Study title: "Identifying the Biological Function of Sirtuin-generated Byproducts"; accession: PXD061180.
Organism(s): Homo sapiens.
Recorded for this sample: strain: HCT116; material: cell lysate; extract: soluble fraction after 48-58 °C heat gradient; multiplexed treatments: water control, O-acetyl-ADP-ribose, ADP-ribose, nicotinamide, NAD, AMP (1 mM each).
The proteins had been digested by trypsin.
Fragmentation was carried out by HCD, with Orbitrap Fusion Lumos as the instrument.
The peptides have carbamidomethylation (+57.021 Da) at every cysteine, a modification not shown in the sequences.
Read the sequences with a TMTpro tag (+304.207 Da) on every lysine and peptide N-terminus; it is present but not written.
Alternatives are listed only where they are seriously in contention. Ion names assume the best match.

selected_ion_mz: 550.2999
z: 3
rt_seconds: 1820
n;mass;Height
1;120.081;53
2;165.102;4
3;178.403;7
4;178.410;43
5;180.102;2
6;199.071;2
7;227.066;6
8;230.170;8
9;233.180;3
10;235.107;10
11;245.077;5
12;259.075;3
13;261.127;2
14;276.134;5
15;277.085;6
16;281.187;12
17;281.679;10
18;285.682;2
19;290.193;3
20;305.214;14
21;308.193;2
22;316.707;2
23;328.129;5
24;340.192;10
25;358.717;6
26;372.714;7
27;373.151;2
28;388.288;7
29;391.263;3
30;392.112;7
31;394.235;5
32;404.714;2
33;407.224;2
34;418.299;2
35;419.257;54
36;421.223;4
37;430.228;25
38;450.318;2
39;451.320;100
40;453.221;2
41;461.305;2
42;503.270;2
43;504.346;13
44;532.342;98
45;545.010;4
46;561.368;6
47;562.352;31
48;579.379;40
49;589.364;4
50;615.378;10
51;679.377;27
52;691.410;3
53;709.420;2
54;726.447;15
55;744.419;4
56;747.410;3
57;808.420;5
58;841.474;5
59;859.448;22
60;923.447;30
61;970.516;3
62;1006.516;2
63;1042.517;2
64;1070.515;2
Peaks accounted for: y1 at 451.320, b2 at 532.342, b1 at 419.257, Imm-F at 120.081, y2 at 579.379, y2-NH3 at 562.352, b5 at 923.447, b3 at 679.377, b5-CH4SO at 859.448, y3 at 726.447, cleaved tag at 305.214, a2 at 504.346, y2-NH3++ at 281.679, b3-CH4SO at 615.378, int M[+15.9949]ED at 392.112, int ED-H2O at 227.066, y2-H2O at 561.368, int M[+15.9949]E at 277.085, int ED at 245.077, b4 at 808.420, y4 at 841.474, int FQ at 276.134, b4-CH4SO at 744.419, y5 at 970.516, a1 at 391.263, y2++ at 290.193, int M[+15.9949]E-H2O at 259.075, b6-CH4SO at 1006.516, y3-NH3 at 709.420, b6 at 1070.515, a6 at 1042.517, int LM[+15.9949] at 261.127
Best match: NLM[+15.9949]EDFQK (confident)
Modifications: oxidation on M3 | Calculated mass: 1647.8787 Da | Error: -0.5 ppm | Intensity explained: 75% | Backbone bonds with an ion: 7 of 7